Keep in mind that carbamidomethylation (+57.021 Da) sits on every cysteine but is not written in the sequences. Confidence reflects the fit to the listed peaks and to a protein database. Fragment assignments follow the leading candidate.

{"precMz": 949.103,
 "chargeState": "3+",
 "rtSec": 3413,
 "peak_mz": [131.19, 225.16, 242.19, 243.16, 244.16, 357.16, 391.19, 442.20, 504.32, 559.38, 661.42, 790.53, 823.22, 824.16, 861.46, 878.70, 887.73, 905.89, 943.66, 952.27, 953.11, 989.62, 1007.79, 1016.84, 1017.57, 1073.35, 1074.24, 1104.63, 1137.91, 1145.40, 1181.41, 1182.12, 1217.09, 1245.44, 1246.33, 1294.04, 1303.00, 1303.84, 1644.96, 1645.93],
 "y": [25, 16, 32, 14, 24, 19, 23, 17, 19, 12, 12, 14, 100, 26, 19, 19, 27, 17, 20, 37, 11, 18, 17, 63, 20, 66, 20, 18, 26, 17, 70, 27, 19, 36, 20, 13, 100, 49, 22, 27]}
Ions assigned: {"y7": 661.42, "y8 +E": 790.53, "y9 +A": 861.46, "y10 +K": 989.62, "y11 +D": 1104.63, "y16": 1644.96, "y16^2": 823.22, "y17^2 +E": 887.73, "y18^2 +E": 952.27, "y19^2 +E": 1016.84, "y20^2 +I": 1073.35, "y21^2 +E": 1137.91, "y22^2 +S": 1181.41, "y24^2 +GA": 1245.44, "y25^2 +D": 1303.00, "b2 +LQ": 242.19, "b3 +D": 357.16, "y17-H2O^2": 878.70, "y19-H2O^2": 1007.79, "b2-NH3": 225.16, "y16 iso1": 1645.93}
Possible peptides:
* LQDGASEIEEEPSEQVDKAEEATAGGR - 99%
Calculated mass: 2844.2897 Da; Intensity explained: 66%; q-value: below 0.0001; Taxon: Toxoplasma gondii; Precursor neutral mass: 2844.287 Da; Order not shown by the fragments: L1-Q2, G4-A5, P12-V16, E21-R27

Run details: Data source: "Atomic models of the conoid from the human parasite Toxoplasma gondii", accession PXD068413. This one is from Toxoplasma gondii. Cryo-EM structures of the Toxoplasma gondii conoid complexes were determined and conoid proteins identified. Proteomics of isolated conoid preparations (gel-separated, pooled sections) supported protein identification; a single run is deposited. Digestion enzyme: trypsin. Instrument for these spectra: Orbitrap Eclipse. Fragment tolerance: 0.5 m/z.